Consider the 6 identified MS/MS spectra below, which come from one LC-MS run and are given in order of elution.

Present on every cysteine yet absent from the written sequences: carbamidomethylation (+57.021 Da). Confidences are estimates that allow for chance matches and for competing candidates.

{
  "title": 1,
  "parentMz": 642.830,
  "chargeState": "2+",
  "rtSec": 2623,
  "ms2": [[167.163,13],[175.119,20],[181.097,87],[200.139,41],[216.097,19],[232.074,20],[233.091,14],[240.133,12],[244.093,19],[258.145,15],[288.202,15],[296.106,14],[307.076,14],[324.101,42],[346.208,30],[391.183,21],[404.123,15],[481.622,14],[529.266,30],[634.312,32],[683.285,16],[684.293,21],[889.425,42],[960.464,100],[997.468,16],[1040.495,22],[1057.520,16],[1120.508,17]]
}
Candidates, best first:
1. NIPEEERELR (fairly confident)
Protein match: Glutamate synthase [NADPH] large chain (gltB, O67512); Organism: Aquifex aeolicus
Annotated peaks: {"175.119": "y1", "200.139": "a2", "288.202": "y2", "529.266": "y8²⁺", "634.312": "parent-NH3²⁺", "960.464": "y7", "997.468": "b8", "1040.495": "y8-NH3", "1057.520": "y8"}

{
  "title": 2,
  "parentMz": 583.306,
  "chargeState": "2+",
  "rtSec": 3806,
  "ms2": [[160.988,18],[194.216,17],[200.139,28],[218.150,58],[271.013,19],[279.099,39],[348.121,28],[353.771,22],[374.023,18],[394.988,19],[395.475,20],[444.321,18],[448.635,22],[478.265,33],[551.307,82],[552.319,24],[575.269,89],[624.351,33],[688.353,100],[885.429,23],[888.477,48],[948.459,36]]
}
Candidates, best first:
1. RGVM(+15.99)DLPYAK (fairly confident)
Protein match: Ferredoxin oxidoreductase beta subunit (forB1, O67255); Organism: Aquifex aeolicus
Annotated peaks: {"200.139": "y2-H2O", "218.150": "y2", "478.265": "y4", "551.307": "parent-CH4SO²⁺", "575.269": "b5", "624.351": "b6-CH4SO", "688.353": "b6", "888.477": "y8-CH4SO", "948.459": "b8"}

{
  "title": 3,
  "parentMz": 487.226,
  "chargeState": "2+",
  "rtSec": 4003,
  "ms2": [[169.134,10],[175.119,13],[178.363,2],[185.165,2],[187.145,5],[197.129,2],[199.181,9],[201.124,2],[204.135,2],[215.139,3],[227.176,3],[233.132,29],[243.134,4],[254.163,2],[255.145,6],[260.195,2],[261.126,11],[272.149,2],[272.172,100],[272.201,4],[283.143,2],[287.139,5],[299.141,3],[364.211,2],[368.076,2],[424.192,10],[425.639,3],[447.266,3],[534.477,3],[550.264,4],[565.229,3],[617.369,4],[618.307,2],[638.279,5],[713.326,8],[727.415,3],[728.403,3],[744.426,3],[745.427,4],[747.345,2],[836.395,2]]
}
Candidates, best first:
1. M(+15.99)LYYDPR (confident)
Protein match: Cytochrome c peroxidase (cpx, O66533); Organism: Aquifex aeolicus
Annotated peaks: {"175.119": "y1", "197.129": "b2-CH4SO", "233.132": "a2", "254.163": "y2-H2O", "255.145": "y2-NH3", "261.126": "b2", "272.172": "y2", "424.192": "b3", "550.264": "y4", "638.279": "b5-CH4SO", "713.326": "y5"}

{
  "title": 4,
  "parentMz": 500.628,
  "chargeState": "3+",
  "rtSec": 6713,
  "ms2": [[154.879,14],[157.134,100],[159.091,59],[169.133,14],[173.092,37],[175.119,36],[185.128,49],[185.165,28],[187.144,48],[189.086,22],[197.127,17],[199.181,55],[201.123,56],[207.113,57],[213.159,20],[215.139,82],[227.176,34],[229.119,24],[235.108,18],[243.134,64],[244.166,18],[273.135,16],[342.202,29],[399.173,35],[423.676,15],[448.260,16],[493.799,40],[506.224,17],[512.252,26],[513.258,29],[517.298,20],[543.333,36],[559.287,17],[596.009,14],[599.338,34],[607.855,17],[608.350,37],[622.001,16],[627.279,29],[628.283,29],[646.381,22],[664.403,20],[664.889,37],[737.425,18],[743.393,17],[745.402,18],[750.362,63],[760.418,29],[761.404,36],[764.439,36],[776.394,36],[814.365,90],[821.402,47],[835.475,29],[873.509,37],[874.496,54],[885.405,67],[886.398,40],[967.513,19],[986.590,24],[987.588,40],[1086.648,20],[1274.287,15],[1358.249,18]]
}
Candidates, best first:
1. ATIEVIIDKELQK (fairly confident)
Protein match: Uncharacterized protein (aq_199, O66578); Organism: Aquifex aeolicus
Annotated peaks: {"173.092": "b2", "493.799": "y8²⁺", "517.298": "y4", "543.333": "y9²⁺", "599.338": "y10-NH3²⁺", "607.855": "y10²⁺", "664.403": "y11²⁺", "743.393": "y6-NH3", "760.418": "y6", "873.509": "y7", "986.590": "y8"}

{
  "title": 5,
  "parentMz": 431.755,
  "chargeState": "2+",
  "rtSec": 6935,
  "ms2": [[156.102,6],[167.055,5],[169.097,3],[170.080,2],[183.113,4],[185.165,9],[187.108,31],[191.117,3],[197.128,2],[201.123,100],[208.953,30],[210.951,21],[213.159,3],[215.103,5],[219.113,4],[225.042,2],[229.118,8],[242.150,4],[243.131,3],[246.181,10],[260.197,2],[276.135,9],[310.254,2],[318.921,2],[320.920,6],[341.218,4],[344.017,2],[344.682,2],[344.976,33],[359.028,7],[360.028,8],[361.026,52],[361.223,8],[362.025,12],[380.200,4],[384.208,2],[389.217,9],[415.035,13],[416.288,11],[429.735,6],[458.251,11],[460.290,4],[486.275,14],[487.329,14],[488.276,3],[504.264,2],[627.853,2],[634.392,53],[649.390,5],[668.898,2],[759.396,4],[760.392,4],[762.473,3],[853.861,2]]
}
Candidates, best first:
1. DIFAGLVK (fairly confident)
Protein match: Mannose-1-phosphate guanyltransferase (mpg, O66933); Organism: Aquifex aeolicus
Annotated peaks: {"201.123": "a2", "229.118": "b2", "242.150": "AGL internal", "246.181": "y2", "276.135": "FAG internal", "341.218": "AGLV internal", "389.217": "IFAG internal", "416.288": "y4", "487.329": "y5", "634.392": "y6"}

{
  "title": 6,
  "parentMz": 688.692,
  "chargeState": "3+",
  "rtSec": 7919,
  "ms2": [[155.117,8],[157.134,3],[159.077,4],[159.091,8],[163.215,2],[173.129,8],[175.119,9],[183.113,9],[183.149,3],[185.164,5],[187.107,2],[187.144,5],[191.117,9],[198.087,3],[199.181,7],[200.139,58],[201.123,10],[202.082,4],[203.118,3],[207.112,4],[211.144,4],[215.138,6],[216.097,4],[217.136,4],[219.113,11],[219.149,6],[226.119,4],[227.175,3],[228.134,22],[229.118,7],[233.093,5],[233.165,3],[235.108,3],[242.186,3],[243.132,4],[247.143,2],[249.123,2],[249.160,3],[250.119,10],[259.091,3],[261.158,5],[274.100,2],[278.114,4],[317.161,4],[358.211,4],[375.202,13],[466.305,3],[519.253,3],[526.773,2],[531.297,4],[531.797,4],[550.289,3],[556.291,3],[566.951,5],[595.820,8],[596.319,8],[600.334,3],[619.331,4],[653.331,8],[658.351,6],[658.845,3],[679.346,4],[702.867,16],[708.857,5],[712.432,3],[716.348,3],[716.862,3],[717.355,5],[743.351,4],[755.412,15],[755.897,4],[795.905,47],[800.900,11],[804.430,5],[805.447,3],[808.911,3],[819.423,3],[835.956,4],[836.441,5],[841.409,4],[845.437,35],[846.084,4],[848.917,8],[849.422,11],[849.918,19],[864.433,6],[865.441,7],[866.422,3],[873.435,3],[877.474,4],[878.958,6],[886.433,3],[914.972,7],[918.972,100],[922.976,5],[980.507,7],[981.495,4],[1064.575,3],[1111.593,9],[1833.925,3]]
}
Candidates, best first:
1. NIFVWVDETRPYLQGAR (confident)
Protein match: Methylthioribose-1-phosphate isomerase (mtnA, O67879); Organism: Aquifex aeolicus
Annotated peaks: {"159.091": "imm. W", "175.119": "y1", "200.139": "a2", "219.149": "FV-CO internal", "228.134": "b2", "233.165": "IF-CO internal", "247.143": "FV internal", "261.158": "IF internal", "375.202": "b3", "531.297": "y9²⁺", "531.797": "y9²⁺ M+1", "595.820": "y10²⁺", "596.319": "y10²⁺ M+1", "653.331": "y11²⁺", "679.346": "b11²⁺", "702.867": "y12²⁺", "795.905": "y13²⁺", "804.430": "y7", "808.911": "b13-NH3²⁺", "836.441": "y14-H2O²⁺", "845.437": "y14²⁺", "918.972": "y15²⁺"}

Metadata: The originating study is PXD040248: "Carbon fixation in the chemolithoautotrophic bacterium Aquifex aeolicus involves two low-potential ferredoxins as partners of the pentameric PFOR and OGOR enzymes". The specimen is from Aquifex aeolicus. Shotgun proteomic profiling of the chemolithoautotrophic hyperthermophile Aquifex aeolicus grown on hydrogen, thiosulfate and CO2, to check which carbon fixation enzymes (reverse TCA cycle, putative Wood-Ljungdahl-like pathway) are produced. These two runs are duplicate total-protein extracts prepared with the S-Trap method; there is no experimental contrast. Protease: trypsin. Recorded with HCD fragmentation (instrument: Q Exactive).